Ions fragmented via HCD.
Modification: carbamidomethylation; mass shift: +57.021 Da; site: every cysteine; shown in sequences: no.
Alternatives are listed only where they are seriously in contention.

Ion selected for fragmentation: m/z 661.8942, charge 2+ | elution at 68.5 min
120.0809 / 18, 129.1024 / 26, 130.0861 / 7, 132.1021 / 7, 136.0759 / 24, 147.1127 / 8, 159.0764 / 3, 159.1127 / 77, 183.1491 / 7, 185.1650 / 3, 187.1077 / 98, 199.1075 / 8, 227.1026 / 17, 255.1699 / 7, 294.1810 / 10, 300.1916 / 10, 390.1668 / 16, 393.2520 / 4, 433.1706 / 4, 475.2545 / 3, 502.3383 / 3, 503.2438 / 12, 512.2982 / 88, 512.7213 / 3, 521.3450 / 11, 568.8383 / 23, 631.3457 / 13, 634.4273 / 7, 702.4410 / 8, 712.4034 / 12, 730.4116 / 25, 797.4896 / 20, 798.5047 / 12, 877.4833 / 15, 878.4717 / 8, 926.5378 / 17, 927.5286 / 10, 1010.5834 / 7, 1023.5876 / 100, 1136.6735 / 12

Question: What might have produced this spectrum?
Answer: SVLPEYLKVFK (almost certain, 99%)

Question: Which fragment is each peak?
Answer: y(8)+ (1023.5876), b(2)+ (187.1077), y(8)++ (512.2982), a(2)+ (159.1127), y(1)-H2O+ (129.1024), int. PEYLKV (730.4116), Imm-Y (136.0759), y(9)++ (568.8383), y(6)+ (797.4896), Imm-F (120.0809), int. PE (227.1026), y(7)+ (926.5378), int. PEY (390.1668), int. PEYLK (631.3457), y(9)+ (1136.6735), y(4)+ (521.3450), y(2)+ (294.1810), b(3)+ (300.1916), y(1)+ (147.1127), int. PE-CO (199.1075), y(5)+ (634.4273), y(1)-NH3+ (130.0861), y(3)+ (393.2520)

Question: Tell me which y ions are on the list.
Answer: y1, y2, y3, y4, y5, y6, y7, y8 and y9.

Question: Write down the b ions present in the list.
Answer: b2 and b3.